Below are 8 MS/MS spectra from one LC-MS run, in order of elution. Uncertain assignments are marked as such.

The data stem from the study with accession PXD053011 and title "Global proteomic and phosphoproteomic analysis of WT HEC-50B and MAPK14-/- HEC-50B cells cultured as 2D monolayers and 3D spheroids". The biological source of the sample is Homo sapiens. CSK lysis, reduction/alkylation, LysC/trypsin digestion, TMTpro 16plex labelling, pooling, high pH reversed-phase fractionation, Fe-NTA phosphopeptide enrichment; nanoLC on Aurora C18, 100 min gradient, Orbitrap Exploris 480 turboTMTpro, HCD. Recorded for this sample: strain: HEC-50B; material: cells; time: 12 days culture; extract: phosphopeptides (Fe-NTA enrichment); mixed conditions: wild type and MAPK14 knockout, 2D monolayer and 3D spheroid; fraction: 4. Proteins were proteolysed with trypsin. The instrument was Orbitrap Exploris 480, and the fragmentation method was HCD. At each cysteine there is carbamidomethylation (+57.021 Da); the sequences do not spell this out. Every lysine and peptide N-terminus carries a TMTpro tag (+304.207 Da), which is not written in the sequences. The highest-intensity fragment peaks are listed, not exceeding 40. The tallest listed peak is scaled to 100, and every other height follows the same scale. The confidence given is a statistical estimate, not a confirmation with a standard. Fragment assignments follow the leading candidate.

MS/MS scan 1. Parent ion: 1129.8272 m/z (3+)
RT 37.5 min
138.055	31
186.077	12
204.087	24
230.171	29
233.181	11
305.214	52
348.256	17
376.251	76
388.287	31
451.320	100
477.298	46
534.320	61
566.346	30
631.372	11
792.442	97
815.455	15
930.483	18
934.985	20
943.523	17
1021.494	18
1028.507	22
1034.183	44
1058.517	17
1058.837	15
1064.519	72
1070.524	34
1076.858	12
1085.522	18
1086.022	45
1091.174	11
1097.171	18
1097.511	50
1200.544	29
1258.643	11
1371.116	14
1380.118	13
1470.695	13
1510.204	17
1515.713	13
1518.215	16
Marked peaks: 451.32: y1 +K | 566.35: y2 +D | 792.44: y4 +PE | 376.25: b1 +A | 477.30: b2 +T | 534.32: b3 +G | 631.37: b4 +P | 815.46: b6 +PS | 943.52: b7 +Q | 1258.64: b10 +NSN | 1021.49: y6-H3PO4 | 934.99: b17-H3PO4 2+ | 1085.52: b20-H3PO4 2+ | 348.26: a1 | 305.21: tag ion | 1086.02: b20-H3PO4 2+ isotope
Top candidate: ATGPPSQNSNIGTGRGS[+79.9663]EGDCS[+79.9663]PEDK picked at isotope +1
Match confidence: 50%
Lower-ranked matches: ATGPPSQNSNIGT[+79.9663]GRGSEGDCS[+79.9663]PEDK picked at isotope +1, probability 10%; ATGPPSQNSN[+0.9840]IGTGRGS[+79.9663]EGDCS[+79.9663]PEDK, probability 10%; ATGPPSQN[+0.9840]SNIGTGRGS[+79.9663]EGDCS[+79.9663]PEDK, probability 10%; none of these, probability 20%
Precursor neutral mass: 3386.460 Da (M+1 peak)

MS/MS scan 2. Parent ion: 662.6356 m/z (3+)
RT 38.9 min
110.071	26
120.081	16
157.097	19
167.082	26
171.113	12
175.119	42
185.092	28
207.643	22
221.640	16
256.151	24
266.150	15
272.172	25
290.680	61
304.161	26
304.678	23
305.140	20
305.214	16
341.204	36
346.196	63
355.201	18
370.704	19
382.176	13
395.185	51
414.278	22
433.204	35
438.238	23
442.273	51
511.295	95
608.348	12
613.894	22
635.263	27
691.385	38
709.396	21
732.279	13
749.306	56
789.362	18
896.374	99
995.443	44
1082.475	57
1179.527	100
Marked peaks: 175.12: y1 +R | 304.16: y2 +E | 433.20: y3 +E | 635.26: y5 +SD | 749.31: y6 +N | 896.37: y7 +F | 995.44: y8 +V | 1082.48: y9 +S | 1179.53: y10 +P | 442.27: b1 +H | 221.64: b1 2+ | 305.14: b2 2+ +S[+79.9663] | 732.28: y6-NH3 | 511.30: b2-H3PO4 | 256.15: b2-H3PO4 2+ | 608.35: b3-H3PO4 | 304.68: b3-H3PO4 2+ | 709.40: b4-H3PO4 | 789.36: b4-H2O | 355.20: b4-H3PO4 2+ | 395.19: b4-H2O 2+ | 414.28: a1 | 157.10: int. PS-CO | 167.08: int. PS-H2O | 185.09: int. PS | 110.07: immonium H | 120.08: immonium F | 305.21: tag ion
Top candidate: HS[+79.9663]PTPSVFNSDEER
Match confidence: 99%
Intensity explained: 74% | Bond coverage: 11 of 13 | Protein match: Pre-mRNA 3'-end-processing factor FIP1 (FIP1L1, Q6UN15) | Precursor neutral mass: 1984.885 Da | Specificity: one end was not made by the enzyme

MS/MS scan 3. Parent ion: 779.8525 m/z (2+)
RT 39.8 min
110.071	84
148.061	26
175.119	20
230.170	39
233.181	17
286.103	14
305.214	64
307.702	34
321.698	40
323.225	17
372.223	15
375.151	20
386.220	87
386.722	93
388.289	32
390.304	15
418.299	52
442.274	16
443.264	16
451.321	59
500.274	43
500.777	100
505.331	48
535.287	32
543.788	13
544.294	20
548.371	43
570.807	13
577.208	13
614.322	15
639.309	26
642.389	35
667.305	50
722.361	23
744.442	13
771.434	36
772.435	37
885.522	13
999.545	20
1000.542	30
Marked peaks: 148.06: y1 +E | 418.30: b1 +I | 505.33: b2 +S | 642.39: b3 +H | 771.43: b4 +E | 999.55: b6 +LD | 500.27: b6 2+ | 543.79: b7 2+ +S | 375.15: y4-H3PO4 | 577.21: y6-H3PO4 | 390.30: a1 | 110.07: immonium H | 305.21: tag ion
Top candidate: ISHELDSASS[+79.9663]E
Match confidence: 80%
Lower-ranked matches: ISHELDSAS[+79.9663]SE, probability 15%
Localization is not certain.
Protein match: Osteopontin (SPP1, P10451) | Precursor neutral mass: 1557.690 Da

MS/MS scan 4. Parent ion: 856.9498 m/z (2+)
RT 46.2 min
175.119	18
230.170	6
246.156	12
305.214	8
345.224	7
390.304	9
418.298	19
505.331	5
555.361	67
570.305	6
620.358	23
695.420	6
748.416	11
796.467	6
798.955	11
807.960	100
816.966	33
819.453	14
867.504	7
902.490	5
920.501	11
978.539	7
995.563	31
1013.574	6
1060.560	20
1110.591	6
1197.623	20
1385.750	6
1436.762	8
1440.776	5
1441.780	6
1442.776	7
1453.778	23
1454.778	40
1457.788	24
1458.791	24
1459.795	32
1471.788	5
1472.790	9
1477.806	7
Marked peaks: 175.12: y1 +R | 246.16: y2 +A | 345.22: y3 +V | 555.36: y5 +PI | 418.30: b1 +L | 505.33: b2 +S | 620.36: b3 +D | 748.42: b4 +Q | 819.45: b5 +A | 920.50: b6 +T | 695.42: y7-H3PO4 | 796.47: y8-H3PO4 | 867.50: y9-H3PO4 | 995.56: y10-H3PO4 | 1110.59: y11-H3PO4 | 1197.62: y12-H3PO4 | 902.49: b6-H2O | 1060.56: b8-H3PO4 | 390.30: a1 | 807.96: precursor-H3PO4 2+ | 305.21: tag ion
Top candidate: LSDQATAS[+79.9663]PIVAR
Match confidence: 99%
Intensity explained: 60% | Bond coverage: 10 of 12 | Protein match: WD repeat-containing protein 44 (WDR44, Q5JSH3) | Precursor neutral mass: 1711.885 Da | Specificity: one end was not made by the enzyme

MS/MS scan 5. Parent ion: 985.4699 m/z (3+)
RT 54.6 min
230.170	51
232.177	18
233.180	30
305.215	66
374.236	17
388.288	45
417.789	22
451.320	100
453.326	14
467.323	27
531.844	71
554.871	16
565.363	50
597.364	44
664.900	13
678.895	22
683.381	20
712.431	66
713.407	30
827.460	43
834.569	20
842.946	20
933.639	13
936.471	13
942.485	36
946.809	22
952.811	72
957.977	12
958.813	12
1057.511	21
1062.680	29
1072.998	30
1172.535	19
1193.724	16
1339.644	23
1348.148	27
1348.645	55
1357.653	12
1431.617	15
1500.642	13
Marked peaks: 451.32: y1 +K | 565.36: y2 +N | 712.43: y3 +F | 827.46: y4 +D | 942.49: y5 +D | 1057.51: y6 +D | 1172.54: y7 +D | 1431.62: y10 +GSD | 834.57: b2 +PK | 417.79: b2 2+ | 933.64: b3 +V | 467.32: b3 2+ | 1062.68: b4 +E | 531.84: b4 2+ | 1193.72: b5 +M | 597.36: b5 2+ | 678.90: b6 2+ +Y | 1500.64: y11-H3PO4 | 713.41: b7-H3PO4 2+ | 842.95: b10-H3PO4 2+ | 957.98: b12-H3PO4 2+ | 1073.00: b14-H3PO4 2+ | 952.81: precursor-H3PO4 3+ | 305.22: tag ion
Top candidate: PKVEMYS[+79.9663]GSDDDDDFNK
Match confidence: 95%
Intensity explained: 69% | Bond coverage: 13 of 16 | Protein match: Eukaryotic translation initiation factor 5B (EIF5B, O60841) | Precursor neutral mass: 2953.388 Da

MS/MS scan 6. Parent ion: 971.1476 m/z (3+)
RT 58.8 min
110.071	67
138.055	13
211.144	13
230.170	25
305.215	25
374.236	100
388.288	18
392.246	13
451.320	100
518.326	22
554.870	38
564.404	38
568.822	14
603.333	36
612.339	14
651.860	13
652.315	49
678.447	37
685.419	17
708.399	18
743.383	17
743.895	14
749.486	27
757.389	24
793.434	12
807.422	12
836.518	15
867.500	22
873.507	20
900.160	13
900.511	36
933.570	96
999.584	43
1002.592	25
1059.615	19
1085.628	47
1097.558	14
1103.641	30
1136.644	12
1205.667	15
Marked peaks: 451.32: y1 +K | 564.40: y2 +L | 678.45: y3 +N | 749.49: y4 +A | 836.52: y5 +S | 933.57: y6 +P | 1097.56: b7 | 1002.59: y7-H3PO4 | 1103.64: y8-H3PO4 | 685.42: b4-H3PO4 | 900.51: b6-H3PO4 | 999.58: b7-H3PO4 | 1136.64: b8-H3PO4 | 568.82: b8-H3PO4 2+ | 757.39: b11-H3PO4 2+ | 211.14: int. PL | 110.07: immonium H | 305.22: tag ion
Top candidate: S[+79.9663]PTLSQVHS[+79.9663]PLVTS[+79.9663]PSANLK
Match confidence: 55%
Lower-ranked matches: SPTLS[+79.9663]QVHS[+79.9663]PLVTS[+79.9663]PSANLK, probability 25%; SPT[+79.9663]LSQVHS[+79.9663]PLVTS[+79.9663]PSANLK, probability 15%
Localization is not certain.
Protein match: B-cell CLL/lymphoma 9-like protein (BCL9L, Q86UU0) | Precursor neutral mass: 2910.421 Da

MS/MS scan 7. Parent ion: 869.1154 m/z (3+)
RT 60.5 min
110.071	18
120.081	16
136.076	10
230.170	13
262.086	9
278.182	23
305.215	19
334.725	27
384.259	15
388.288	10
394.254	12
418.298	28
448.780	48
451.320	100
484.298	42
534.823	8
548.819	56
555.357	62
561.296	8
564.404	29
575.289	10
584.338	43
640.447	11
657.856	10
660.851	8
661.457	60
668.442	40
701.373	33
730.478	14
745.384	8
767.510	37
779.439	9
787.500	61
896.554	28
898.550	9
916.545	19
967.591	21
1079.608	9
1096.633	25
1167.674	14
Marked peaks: 451.32: y1 +K | 564.40: y2 +I | 661.46: y3 +P | 418.30: b1 +L | 555.36: b2 +H | 278.18: b2 2+ | 668.44: b3 +I | 334.73: b3 2+ | 767.51: b4 +V | 384.26: b4 2+ | 896.55: b5 +E | 448.78: b5 2+ | 967.59: b6 +A | 484.30: b6 2+ | 1096.63: b7 +E | 548.82: b7 2+ | 1167.67: b8 +A | 584.34: b8 2+ | 657.86: b9 2+ +M[+15.9949] | 730.48: y4-H3PO4 | 787.50: y5-H3PO4 | 394.25: y5-H3PO4 2+ | 916.55: y6-H3PO4 | 1079.61: y7-H3PO4 | 640.45: a3 | 262.09: int. M[+15.9949]N | 110.07: immonium H | 136.08: immonium Y | 305.22: tag ion
Top candidate: LHIVEAEAM[+15.9949]NYEGS[+79.9663]PIK
Match confidence: 99%
Intensity explained: 87% | Bond coverage: 12 of 16 | Protein match: Nucleophosmin (NPM1, P06748) | Precursor neutral mass: 2604.324 Da | Specificity: one end was not made by the enzyme

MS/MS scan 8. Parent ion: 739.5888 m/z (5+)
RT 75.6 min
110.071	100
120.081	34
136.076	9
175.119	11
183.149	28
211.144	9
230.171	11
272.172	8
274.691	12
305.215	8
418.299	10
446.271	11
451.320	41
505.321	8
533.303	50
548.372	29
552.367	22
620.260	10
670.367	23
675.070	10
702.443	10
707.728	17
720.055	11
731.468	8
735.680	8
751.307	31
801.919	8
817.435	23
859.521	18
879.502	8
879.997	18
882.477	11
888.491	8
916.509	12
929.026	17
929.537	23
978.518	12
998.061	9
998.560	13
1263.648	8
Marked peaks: 175.12: y1 +R | 446.27: y4 +LAS | 533.30: y5 +S | 670.37: y6 +H | 817.44: y7 +F | 916.51: y8 +V | 418.30: b1 +L | 879.50: b13-H3PO4 2+ | 929.03: b14-H3PO4 2+ | 183.15: int. PL-CO | 211.14: int. PL | 110.07: immonium H | 120.08: immonium F | 305.22: tag ion | 880.00: b13-H3PO4 2+ isotope
Top candidate: LNS[+79.9663]VQSSERPLFLVHPIEGSTTVFHSLASR picked at isotope +1
Match confidence: 50%
Lower-ranked matches: LNSVQS[+79.9663]SERPLFLVHPIEGSTTVFHSLASR picked at isotope +1, probability 15%; LNSVQSS[+79.9663]ERPLFLVHPIEGSTTVFHSLASR picked at isotope +1, probability 10%; LN[+0.9840]S[+79.9663]VQSSERPLFLVHPIEGSTTVFHSLASR, probability 5%; none of these, probability 20%
Precursor neutral mass: 3692.908 Da (M+1 peak)